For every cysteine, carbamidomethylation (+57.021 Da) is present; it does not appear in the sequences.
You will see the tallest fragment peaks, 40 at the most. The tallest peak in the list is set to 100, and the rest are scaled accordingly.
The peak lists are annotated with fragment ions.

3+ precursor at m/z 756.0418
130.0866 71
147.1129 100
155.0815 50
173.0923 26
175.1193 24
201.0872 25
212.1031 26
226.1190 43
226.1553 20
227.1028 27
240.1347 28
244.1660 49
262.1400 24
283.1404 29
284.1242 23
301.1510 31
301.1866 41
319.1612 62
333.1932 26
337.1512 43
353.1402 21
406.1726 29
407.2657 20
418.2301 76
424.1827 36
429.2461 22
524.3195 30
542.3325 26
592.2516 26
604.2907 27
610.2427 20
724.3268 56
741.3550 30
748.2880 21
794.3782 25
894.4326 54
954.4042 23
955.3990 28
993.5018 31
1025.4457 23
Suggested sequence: no confident match

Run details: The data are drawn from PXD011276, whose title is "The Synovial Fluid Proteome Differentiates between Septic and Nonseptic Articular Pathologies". The sample under study is from Equus caballus. The sample: material: synovial fluid; health: osteochondrosis; extract: ProteoMiner low-abundance protein enrichment, on-bead tryptic digest. Proteins were digested with trypsin. Note that the instrument was Q Exactive.